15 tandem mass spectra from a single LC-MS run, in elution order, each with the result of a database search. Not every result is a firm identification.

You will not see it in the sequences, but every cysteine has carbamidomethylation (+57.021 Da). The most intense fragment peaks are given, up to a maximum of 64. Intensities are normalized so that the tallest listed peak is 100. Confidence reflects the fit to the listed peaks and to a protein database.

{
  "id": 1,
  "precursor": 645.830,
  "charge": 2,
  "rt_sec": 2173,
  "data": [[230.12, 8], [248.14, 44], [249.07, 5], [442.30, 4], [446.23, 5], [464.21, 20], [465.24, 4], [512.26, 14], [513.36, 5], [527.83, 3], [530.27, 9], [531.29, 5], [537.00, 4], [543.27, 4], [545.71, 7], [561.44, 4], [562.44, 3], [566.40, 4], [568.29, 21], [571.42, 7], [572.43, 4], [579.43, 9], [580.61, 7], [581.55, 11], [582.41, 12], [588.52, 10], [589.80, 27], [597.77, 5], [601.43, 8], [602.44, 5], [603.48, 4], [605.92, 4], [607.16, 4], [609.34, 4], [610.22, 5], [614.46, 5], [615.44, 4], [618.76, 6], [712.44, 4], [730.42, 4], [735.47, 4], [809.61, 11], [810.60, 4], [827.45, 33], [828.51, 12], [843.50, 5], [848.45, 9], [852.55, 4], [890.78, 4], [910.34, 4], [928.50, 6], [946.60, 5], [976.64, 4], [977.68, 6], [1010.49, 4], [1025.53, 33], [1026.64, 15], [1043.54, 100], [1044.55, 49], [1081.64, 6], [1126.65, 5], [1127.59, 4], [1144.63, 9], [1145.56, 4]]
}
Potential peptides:
#1 EALELRDTN[+0.9840]TK (99%)
Modified residues: deamidation on N9
Calculated monoisotopic mass: 1289.6463 Da
Observed mass: 1289.645 Da
Matched peaks:
230.12,y2-H2O
248.14,y2
446.23,y4-H2O
464.21,y4
465.24,y4 M+1
579.43,y5
581.55,y10++
712.44,b6
735.47,y6
827.45,b7
828.51,b7 M+1
848.45,y7
928.50,b8
1025.53,b9-H2O
1026.64,b9-H2O M+1
1043.54,b9
1044.55,b9 M+1
1126.65,b10-H2O
1144.63,b10 or y10-NH3

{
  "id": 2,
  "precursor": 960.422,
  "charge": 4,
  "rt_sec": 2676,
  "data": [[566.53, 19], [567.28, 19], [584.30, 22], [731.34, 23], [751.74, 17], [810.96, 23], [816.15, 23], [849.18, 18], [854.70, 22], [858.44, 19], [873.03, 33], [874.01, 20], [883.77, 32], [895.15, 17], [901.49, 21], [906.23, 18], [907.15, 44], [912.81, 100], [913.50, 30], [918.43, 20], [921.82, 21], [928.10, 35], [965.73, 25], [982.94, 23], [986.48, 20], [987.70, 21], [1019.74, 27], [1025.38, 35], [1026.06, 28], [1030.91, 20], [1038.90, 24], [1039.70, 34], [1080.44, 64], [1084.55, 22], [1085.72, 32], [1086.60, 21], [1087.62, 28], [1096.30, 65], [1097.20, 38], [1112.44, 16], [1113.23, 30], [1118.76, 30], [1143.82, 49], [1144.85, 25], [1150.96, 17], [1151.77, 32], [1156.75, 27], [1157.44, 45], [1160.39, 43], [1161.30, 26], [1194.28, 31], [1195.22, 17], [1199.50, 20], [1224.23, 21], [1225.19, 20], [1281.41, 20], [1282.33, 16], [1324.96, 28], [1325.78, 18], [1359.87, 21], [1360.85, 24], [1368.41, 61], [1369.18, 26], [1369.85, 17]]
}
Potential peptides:
#1 QNQDDFQQVSSNQQN[+0.9840]FGQNQQNQSGYHRENNR (30%)
#2 QNQDDFQQVSSNQQNFGQNQQNQSGYHRENNR with an M+1 precursor (10%)
#3 QNQDDFQQVSSN[+0.9840]QQNFGQNQQNQSGYHRENNR (10%)
#4 QNQDDFQQVSSNQQNFGQN[+0.9840]QQNQSGYHRENNR (10%)
Observed mass: 3837.659 Da
Matched peaks (best match):
731.34,b6-NH3 or y18+++
873.03,y14++
883.77,y22+++
912.81,y23+++
965.73,y16++
986.48,b8-H2O
1038.90,y17++ or b18-H2O++
1080.44,y27+++
1096.30,y18++ or b19-H2O++
1118.76,y28+++
1160.39,y19++
1324.96,y22++
1368.41,y23++

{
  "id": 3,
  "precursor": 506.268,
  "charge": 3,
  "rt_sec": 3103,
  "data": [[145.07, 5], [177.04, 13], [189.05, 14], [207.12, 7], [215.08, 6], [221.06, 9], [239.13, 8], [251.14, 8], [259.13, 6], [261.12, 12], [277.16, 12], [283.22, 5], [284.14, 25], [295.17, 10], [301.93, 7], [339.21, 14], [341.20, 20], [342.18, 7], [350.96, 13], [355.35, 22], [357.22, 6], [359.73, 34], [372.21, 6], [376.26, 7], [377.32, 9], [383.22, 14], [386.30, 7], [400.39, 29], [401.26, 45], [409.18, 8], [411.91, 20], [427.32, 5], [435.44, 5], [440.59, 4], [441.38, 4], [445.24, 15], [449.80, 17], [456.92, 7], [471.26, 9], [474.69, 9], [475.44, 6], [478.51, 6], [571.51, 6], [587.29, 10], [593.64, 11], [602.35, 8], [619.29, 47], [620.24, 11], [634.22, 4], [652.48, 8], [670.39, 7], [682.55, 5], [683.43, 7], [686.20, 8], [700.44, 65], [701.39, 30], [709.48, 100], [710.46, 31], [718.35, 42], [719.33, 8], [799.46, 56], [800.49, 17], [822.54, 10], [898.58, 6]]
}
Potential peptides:
#1 KETLDLVVNEN[+0.9840]NK (75%)
#2 KETLDLVVNENN[+0.9840]K (15%)
#3 KETLDLVVN[+0.9840]ENNK (10%)
Observed mass: 1515.782 Da
Matched peaks (best match):
261.12,y2
341.20,b3-H2O
350.96,b6++ or y6-H2O++
359.73,y6++
376.26,y3
400.39,b7++ or y7-H2O++
409.18,y7++
449.80,b8++
587.29,b5
602.35,y5-NH3
619.29,y5
620.24,y5 M+1
700.44,b6
701.39,b6 M+1
718.35,y6
719.33,y6 M+1
799.46,b7
800.49,b7 M+1
898.58,b8

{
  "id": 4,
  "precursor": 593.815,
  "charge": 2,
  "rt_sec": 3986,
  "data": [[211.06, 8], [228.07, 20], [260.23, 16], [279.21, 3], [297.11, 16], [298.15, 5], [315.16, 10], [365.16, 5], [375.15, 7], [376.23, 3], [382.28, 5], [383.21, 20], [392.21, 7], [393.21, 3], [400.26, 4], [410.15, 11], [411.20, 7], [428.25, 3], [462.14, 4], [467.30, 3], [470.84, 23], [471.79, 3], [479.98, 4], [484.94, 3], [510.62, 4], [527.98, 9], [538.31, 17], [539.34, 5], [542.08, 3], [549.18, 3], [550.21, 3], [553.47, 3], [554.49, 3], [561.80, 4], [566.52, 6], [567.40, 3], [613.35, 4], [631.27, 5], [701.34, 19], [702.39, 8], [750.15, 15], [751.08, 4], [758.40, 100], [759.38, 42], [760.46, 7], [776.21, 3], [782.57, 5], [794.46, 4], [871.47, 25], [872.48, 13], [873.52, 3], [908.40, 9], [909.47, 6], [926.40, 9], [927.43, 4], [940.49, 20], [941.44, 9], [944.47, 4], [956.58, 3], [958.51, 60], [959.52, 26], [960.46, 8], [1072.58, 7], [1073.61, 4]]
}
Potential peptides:
#1 LNSLGYYDLK with an M+1 precursor (99%)
Modified residues: none
Calculated monoisotopic mass: 1184.6077 Da
Observed mass: 1185.615 Da (M+1 peak)
Matched peaks:
211.06,b2-NH3
228.07,b2
260.23,y2
297.11,b3-H2O
315.16,b3
375.15,y3
400.26,a4
410.15,b4-H2O
428.25,b4
467.30,b5-H2O
470.84,y8-H2O++
527.98,y9-H2O++
538.31,y4
539.34,y4 M+1
631.27,b6-NH3
701.34,y5
702.39,y5 M+1
758.40,y6
759.38,y6 M+1
794.46,b7-NH3
871.47,y7
872.48,y7 M+1
908.40,b8-H2O
926.40,b8
927.43,b8 M+1
940.49,y8-H2O
958.51,y8
959.52,y8 M+1
1072.58,y9
1073.61,y9 M+1

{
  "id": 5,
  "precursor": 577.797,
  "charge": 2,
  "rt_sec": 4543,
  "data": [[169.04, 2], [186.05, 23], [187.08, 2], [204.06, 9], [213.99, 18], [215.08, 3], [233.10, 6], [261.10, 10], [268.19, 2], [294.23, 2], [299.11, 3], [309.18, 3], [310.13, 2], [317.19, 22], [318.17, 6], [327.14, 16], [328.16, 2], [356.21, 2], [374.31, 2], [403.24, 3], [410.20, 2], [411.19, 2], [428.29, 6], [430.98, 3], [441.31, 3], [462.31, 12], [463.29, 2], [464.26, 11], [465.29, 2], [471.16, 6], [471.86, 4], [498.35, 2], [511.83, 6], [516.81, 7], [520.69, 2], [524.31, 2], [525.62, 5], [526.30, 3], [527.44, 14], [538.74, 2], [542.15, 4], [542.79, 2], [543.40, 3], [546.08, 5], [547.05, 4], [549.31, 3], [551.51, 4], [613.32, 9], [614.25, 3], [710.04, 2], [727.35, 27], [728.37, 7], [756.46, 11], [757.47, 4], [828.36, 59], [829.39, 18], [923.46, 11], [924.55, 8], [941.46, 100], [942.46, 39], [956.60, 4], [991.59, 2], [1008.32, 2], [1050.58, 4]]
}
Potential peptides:
#1 NVLTNN[+0.9840]GFFK (95%)
Modified residues: deamidation on N6
Calculated monoisotopic mass: 1153.5768 Da
Observed mass: 1153.579 Da
Matched peaks:
186.05,a2
213.99,b2
294.23,y2
299.11,a3
309.18,b3-H2O
327.14,b3
410.20,b4-H2O
428.29,b4
441.31,y3
462.31,y8-H2O++
498.35,y4
524.31,b5-H2O
542.15,b5
613.32,y5
614.25,y5 M+1
727.35,y6
728.37,y6 M+1
828.36,y7
829.39,y7 M+1
923.46,y8-H2O
924.55,y8-H2O M+1
941.46,y8
942.46,y8 M+1

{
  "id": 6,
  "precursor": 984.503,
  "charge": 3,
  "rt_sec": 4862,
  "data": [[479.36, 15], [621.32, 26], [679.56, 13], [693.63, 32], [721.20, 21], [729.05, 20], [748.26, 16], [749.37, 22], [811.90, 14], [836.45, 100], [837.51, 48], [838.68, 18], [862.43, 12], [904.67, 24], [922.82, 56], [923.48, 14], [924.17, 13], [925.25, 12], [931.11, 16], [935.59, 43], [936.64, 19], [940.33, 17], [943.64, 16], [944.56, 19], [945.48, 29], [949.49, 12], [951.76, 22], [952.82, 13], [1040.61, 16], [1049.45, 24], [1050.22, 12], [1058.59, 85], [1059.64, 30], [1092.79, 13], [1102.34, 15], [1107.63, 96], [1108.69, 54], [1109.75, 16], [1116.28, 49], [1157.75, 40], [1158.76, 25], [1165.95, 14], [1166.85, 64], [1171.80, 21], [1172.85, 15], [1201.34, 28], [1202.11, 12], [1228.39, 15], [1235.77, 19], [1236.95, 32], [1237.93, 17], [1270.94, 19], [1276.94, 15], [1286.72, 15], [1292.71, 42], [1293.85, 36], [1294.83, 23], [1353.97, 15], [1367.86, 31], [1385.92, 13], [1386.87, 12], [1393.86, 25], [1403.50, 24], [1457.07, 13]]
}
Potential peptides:
#1 VPNAPHESLLVIDATTGQN[+0.9840]GVSQAANFAK with an M+1 precursor (85%)
Modified residues: deamidation on N19
Calculated monoisotopic mass: 2949.4832 Da
Observed mass: 2950.487 Da (M+1 peak)
Matched peaks:
479.36,y4 or b5
621.32,y6
693.63,b13++
729.05,b14++
748.26,y15++
749.37,y7
836.45,y8
837.51,y8 M+1
922.82,b18++
935.59,y9
936.64,y9 M+1
945.48,b9
1040.61,b10-H2O
1092.79,b22-H2O++
1107.63,y11
1108.69,y11 M+1
1157.75,b11
1158.76,b11 M+1
1165.95,b23++
1201.34,b24++
1235.77,y12
1236.95,y24++ or b25++
1270.94,b12
1292.71,y13
1385.92,b13
1386.87,b13 M+1
1393.86,y14 or b28-H2O++

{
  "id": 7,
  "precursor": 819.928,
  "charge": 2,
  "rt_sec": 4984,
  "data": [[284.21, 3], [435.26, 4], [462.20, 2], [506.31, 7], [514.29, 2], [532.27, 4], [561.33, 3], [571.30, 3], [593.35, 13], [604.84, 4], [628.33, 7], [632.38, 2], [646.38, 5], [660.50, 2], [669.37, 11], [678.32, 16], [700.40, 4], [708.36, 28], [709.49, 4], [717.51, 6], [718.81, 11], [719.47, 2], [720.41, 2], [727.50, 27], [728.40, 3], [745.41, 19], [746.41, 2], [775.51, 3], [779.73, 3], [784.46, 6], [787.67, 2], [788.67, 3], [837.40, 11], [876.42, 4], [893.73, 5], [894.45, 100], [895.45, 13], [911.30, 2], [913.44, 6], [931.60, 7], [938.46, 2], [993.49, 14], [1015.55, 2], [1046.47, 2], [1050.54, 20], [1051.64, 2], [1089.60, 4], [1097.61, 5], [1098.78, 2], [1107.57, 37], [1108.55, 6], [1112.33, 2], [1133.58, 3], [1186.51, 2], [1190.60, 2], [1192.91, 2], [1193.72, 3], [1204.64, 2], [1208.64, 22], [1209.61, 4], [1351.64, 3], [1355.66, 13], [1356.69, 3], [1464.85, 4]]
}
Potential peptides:
#1 ALVFTGGVGEN[+0.9840]SAFIR (99%)
Modified residues: deamidation on N11
Calculated monoisotopic mass: 1637.8413 Da
Observed mass: 1637.841 Da
Matched peaks:
284.21,b3
435.26,y3
506.31,y4
514.29,b5-H2O
532.27,b5
561.33,a6
571.30,b6-H2O
593.35,y5
604.84,y12++
628.33,b7-H2O
646.38,b7
669.37,y13-H2O++
678.32,y13++
708.36,y6
709.49,y6 M+1
717.51,a8
718.81,y14-H2O++
727.50,b8-H2O
728.40,b8-H2O M+1
745.41,b8
746.41,b8 M+1
837.40,y7
876.42,y8-H2O
894.45,y8
895.45,y8 M+1
913.44,b10-H2O
931.60,b10
993.49,y9
1046.47,b11
1050.54,y10
1051.64,y10 M+1
1089.60,y11-H2O
1107.57,y11
1108.55,y11 M+1
1133.58,b12
1186.51,b13-H2O
1190.60,y12-H2O
1204.64,b13
1208.64,y12
1209.61,y12 M+1
1351.64,b14
1355.66,y13
1356.69,y13 M+1
1464.85,b15

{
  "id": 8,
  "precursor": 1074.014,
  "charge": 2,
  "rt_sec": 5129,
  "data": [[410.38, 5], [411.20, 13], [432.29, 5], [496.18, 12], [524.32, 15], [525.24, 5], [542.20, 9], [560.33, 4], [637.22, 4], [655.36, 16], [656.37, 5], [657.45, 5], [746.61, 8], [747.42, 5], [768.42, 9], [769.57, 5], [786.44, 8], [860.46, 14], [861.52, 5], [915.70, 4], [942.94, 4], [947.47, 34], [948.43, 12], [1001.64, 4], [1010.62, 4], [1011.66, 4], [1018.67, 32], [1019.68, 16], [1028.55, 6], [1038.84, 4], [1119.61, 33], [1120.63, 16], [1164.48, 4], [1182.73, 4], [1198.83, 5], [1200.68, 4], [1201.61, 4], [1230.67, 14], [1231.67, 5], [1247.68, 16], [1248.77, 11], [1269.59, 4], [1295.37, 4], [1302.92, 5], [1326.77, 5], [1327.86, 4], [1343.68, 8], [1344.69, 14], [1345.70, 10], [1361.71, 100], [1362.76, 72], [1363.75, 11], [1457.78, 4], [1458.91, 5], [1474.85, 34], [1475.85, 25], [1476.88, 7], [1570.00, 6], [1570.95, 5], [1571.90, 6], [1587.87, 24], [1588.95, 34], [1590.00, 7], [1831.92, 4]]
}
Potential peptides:
#1 EN[+0.9840]DSILINQTASNWQDAVK (85%)
Modified residues: deamidation on N2
Calculated monoisotopic mass: 2146.0178 Da
Observed mass: 2146.013 Da
Matched peaks:
432.29,y4
542.20,b5-H2O
655.36,b6-H2O
746.61,y6
747.42,y6 M+1
768.42,b7-H2O
786.44,b7
860.46,y7
861.52,y7 M+1
947.47,y8
948.43,y8 M+1
1010.62,b9-H2O
1011.66,b9-NH3
1018.67,y9
1019.68,y9 M+1
1028.55,b9
1119.61,y10
1120.63,y10 M+1
1182.73,b11-H2O
1200.68,b11
1230.67,y11-NH3
1231.67,y11-NH3 M+1
1247.68,y11
1248.77,y11 M+1
1269.59,b12-H2O
1343.68,y12-H2O
1344.69,y12-NH3
1345.70,y12-NH3 M+1
1361.71,y12
1362.76,y12 M+1
1457.78,y13-NH3
1458.91,y13-NH3 M+1
1474.85,y13
1475.85,y13 M+1
1570.00,y14-H2O
1570.95,y14-H2O M+1
1587.87,y14

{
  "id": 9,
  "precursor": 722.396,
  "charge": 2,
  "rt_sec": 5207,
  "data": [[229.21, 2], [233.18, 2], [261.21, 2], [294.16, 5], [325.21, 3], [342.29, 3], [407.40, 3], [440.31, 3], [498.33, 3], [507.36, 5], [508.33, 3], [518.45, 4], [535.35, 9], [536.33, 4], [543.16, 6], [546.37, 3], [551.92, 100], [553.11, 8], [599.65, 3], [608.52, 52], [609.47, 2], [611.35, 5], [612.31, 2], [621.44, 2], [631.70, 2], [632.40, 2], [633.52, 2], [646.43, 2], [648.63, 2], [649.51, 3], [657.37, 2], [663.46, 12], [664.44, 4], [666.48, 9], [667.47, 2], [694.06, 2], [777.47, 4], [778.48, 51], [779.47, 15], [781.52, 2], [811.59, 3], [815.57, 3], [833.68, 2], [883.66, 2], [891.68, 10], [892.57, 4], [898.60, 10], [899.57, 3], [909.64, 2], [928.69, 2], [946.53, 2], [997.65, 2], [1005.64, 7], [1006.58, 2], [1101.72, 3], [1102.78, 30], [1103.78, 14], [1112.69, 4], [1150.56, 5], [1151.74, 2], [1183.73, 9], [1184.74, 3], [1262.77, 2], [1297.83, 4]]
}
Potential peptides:
#1 IDLPNIN[+0.9840]QQIFK (90%)
#2 IDLPNINQ[+0.9840]QIFK (5%)
Modified residues: deamidation on N7
Calculated monoisotopic mass: 1442.7769 Da
Observed mass: 1442.777 Da
Matched peaks (best match):
229.21,b2
294.16,y2
342.29,b3
407.40,y3
518.45,y4-NH3
535.35,y4 or b5-H2O
551.92,y9++
608.52,y10++
646.43,y5-NH3
649.51,b6-NH3
663.46,y5
664.44,y5 M+1
666.48,b6
667.47,b6 M+1
778.48,y6
779.47,y6 M+1
781.52,b7
891.68,y7
909.64,b8
1005.64,y8
1006.58,y8 M+1
1102.78,y9
1103.78,y9 M+1
1150.56,b10
1151.74,b10 M+1
1297.83,b11

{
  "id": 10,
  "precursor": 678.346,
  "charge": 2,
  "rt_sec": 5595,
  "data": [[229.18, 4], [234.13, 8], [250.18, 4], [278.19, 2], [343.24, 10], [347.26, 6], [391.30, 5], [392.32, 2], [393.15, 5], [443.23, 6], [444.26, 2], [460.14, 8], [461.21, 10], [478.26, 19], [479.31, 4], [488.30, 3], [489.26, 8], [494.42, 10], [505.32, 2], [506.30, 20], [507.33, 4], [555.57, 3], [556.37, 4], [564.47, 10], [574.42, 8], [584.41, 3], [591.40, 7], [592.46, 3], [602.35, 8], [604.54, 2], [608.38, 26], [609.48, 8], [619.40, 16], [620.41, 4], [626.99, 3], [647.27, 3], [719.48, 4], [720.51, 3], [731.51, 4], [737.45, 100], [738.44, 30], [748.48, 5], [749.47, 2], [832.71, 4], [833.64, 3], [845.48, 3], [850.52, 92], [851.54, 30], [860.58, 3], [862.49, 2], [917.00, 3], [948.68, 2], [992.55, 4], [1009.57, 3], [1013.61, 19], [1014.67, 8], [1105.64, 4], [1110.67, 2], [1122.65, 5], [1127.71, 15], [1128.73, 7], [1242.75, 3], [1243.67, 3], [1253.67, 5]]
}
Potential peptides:
#1 LDNYIENFLSK (99%)
Modified residues: none
Calculated monoisotopic mass: 1354.6769 Da
Observed mass: 1354.677 Da
Matched peaks:
229.18,b2
234.13,y2
343.24,b3
347.26,y3
478.26,a4
488.30,b4-H2O
489.26,b4-NH3
494.42,y4
506.30,b4
564.47,y9++
602.35,b5-NH3
608.38,y5
609.48,y5 M+1
619.40,b5
620.41,b5 M+1
719.48,y6-H2O
737.45,y6
738.44,y6 M+1
748.48,b6
749.47,b6 M+1
845.48,b7-NH3
850.52,y7
851.54,y7 M+1
862.49,b7
992.55,b8-NH3
1009.57,b8
1013.61,y8
1014.67,y8 M+1
1105.64,b9-NH3
1110.67,y9-NH3
1122.65,b9
1127.71,y9
1128.73,y9 M+1
1242.75,y10
1243.67,y10 M+1

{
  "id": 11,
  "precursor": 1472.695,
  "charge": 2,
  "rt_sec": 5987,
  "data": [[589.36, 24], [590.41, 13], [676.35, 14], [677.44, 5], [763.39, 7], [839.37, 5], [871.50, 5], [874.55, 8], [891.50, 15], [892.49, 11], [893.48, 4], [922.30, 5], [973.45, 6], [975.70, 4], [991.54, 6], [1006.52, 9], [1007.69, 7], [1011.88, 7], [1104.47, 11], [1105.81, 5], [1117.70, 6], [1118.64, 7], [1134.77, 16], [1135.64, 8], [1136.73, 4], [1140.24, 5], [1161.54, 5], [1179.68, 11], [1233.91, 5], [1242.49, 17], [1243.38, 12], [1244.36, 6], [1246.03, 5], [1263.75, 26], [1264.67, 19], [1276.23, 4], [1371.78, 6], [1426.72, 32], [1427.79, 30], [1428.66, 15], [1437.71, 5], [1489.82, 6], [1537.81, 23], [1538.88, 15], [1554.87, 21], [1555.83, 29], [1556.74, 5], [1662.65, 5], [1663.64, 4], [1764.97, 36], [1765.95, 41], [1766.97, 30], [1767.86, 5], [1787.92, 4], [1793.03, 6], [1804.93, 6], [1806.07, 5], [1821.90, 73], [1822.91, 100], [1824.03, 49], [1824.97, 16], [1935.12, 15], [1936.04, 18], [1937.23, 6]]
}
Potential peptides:
#1 MVTEWGMSSLGPIQYEQDQSSPFLGR with an M+1 precursor (85%)
#2 MVTEWGMSSLGPIQYEQ[+0.9840]DQSSPFLGR (5%)
Modified residues: none
Calculated monoisotopic mass: 2942.3579 Da
Observed mass: 2943.375 Da (M+1 peak)
Matched peaks (best match):
589.36,y5
676.35,y6 or a6
763.39,y7
874.55,y8-NH3
891.50,y8
922.30,b8
991.54,b9-H2O
1006.52,y9
1007.69,y9 M+1
1011.88,y18++
1104.47,b10-H2O
1117.70,y10-NH3
1134.77,y10
1135.64,y10 M+1
1140.24,y21-H2O++
1161.54,b11-H2O
1179.68,b11
1242.49,y22++
1263.75,y11
1264.67,y11 M+1
1371.78,b13-H2O
1426.72,y12
1427.79,y12 M+1
1489.82,a14
1537.81,y13-NH3
1538.88,y13-NH3 M+1
1554.87,y13
1764.97,y15
1765.95,y15 M+1
1793.03,b16-NH3
1804.93,y16-NH3
1806.07,y16-NH3 M+1
1821.90,y16
1822.91,y16 M+1
1935.12,y17
1936.04,y17 M+1

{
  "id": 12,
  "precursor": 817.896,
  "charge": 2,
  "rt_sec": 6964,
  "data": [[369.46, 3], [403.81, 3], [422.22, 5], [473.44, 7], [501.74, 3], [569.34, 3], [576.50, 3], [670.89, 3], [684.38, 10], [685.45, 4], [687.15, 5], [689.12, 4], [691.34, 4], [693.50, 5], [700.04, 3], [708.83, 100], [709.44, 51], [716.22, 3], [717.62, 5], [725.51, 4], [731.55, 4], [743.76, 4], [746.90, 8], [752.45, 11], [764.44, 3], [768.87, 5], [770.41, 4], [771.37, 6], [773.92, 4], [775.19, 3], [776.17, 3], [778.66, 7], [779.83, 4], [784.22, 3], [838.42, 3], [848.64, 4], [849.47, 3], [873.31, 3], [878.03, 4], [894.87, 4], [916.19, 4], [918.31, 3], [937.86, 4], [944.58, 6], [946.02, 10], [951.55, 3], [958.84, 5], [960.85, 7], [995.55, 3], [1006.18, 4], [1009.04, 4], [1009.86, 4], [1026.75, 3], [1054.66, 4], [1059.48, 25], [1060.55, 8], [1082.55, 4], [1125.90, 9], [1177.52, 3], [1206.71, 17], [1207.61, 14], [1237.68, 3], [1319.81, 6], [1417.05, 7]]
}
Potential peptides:
#1 MSPLFDFLN[+0.9840]FSTSK (99%)
Modified residues: deamidation on N9
Calculated monoisotopic mass: 1633.7698 Da
Observed mass: 1633.777 Da
Matched peaks:
422.22,y4
569.34,y5
576.50,b5
684.38,y6
685.45,y6 M+1
691.34,b6
708.83,y12++
752.45,y13++
838.42,b7
944.58,y8
951.55,b8
1059.48,y9
1060.55,y9 M+1
1206.71,y10
1207.61,y10 M+1
1319.81,y11

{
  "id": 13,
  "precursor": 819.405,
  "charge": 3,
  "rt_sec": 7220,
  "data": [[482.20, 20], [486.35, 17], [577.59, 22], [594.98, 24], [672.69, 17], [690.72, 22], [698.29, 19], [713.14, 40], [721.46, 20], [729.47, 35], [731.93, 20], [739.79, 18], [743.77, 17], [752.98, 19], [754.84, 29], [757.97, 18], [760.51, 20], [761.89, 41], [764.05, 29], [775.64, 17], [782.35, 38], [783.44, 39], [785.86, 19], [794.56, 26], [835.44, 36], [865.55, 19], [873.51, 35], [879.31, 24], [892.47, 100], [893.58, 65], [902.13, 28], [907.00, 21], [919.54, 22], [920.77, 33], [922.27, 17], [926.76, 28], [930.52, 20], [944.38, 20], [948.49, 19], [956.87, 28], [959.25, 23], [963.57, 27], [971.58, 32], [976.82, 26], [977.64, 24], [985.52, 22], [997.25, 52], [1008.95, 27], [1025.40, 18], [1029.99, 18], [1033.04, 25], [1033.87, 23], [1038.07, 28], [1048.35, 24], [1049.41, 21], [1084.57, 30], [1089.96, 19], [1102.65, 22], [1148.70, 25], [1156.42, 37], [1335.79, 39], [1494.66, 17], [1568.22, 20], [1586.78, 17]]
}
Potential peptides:
#1 NEEILSMITAFGTGVGPEFDISK with an M+1 precursor (90%)
Modified residues: none
Calculated monoisotopic mass: 2454.1988 Da
Observed mass: 2455.193 Da (M+1 peak)
Matched peaks:
486.35,b4
594.98,y12-H2O++
713.14,y14++
782.35,b15++
835.44,y7
892.47,y8
893.58,y8 M+1
930.52,b8
985.52,y19++
997.25,b19++
1048.35,y10
1049.41,y10 M+1
1084.57,b10-H2O
1102.65,b10 or b21-H2O++

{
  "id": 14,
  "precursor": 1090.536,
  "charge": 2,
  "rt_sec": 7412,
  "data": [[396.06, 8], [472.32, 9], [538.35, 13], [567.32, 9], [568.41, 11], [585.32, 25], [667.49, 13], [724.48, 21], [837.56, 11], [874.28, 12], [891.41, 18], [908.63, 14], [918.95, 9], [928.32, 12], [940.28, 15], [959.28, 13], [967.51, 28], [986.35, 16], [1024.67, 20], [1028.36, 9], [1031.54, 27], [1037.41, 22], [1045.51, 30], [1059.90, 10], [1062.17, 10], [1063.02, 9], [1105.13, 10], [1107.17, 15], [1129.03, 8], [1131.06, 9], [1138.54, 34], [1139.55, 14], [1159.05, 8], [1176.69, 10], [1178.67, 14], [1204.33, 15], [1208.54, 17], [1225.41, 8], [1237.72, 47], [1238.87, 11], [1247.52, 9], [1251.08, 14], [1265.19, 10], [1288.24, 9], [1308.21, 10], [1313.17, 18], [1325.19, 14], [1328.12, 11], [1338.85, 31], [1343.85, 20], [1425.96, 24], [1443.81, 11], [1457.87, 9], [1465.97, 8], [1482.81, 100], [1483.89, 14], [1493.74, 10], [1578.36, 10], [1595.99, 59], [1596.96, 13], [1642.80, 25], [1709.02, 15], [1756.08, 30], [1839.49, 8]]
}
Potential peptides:
#1 N[+0.9840]NLEIIGSTVDDALGEIYDK (55%)
#2 NN[+0.9840]LEIIGSTVDDALGEIYDK (45%)
Observed mass: 2179.057 Da
Matched peaks (best match):
472.32,b4
538.35,y4
567.32,b5-H2O
568.41,b5-NH3
585.32,b5
667.49,y5
724.48,y6
837.56,y7
908.63,y8
1024.67,b10-H2O
1138.54,y10
1139.55,y10 M+1
1237.72,y11
1238.87,y11 M+1
1338.85,y12
1343.85,b13
1425.96,y13
1482.81,y14
1483.89,y14 M+1
1595.99,y15
1596.96,y15 M+1
1642.80,b16
1709.02,y16
1756.08,b17

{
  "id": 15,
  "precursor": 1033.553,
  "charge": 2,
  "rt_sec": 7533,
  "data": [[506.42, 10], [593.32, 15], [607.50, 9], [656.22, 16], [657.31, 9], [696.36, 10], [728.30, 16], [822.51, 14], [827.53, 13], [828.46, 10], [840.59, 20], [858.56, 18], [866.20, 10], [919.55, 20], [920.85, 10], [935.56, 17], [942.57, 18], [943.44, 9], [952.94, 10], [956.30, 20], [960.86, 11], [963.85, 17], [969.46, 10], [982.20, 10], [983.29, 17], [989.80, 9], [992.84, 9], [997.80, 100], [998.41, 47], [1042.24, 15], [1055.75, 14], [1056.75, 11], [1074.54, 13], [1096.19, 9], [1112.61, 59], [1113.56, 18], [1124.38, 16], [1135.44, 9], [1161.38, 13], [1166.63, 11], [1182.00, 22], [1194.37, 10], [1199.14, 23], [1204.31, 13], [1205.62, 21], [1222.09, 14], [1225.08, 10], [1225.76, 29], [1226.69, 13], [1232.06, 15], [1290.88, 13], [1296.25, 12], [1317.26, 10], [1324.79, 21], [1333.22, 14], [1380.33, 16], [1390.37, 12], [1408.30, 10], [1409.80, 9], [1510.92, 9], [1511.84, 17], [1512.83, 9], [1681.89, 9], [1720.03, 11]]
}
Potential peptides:
#1 IGGTLIGEVLGLDSFSSPFR with an M+1 precursor (99%)
Modified residues: none
Calculated monoisotopic mass: 2064.0892 Da
Observed mass: 2065.091 Da (M+1 peak)
Matched peaks:
506.42,y4
593.32,y5
822.51,b9-H2O
827.53,y7
840.59,b9
919.55,y17++
935.56,b10-H2O
942.57,y8
943.44,y8 M+1
1055.75,y9
1056.75,y9 M+1
1112.61,y10
1113.56,y10 M+1
1225.76,y11
1226.69,y11 M+1
1324.79,y12
1510.92,y14
1720.03,y16-NH3

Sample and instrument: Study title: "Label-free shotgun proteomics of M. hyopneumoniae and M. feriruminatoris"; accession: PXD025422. The study covers Mesomycoplasma hyopneumoniae 232 and Mycoplasma feriruminatoris. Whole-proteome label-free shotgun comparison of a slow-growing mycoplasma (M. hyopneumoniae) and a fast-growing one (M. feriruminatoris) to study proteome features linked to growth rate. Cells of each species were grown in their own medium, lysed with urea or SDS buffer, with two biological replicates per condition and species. Washed cell pellets lysed in urea or SDS (FASP) buffer, reduced, alkylated, digested with Lys-C then trypsin, C18 desalted; nanoLC C18 120 min gradient on LTQ-Orbitrap Velos Pro, positive DDA top-20 CID. Sample conditions: strain: 232; material: cells; medium: Hayflick medium without glucose with 0.5% sodium pyruvate; time: 48 h growth. enzyme=trypsin. The measurements used LTQ Orbitrap Velos as the mass spectrometer and CID for fragmentation. Fragment tolerance: 0.5 m/z.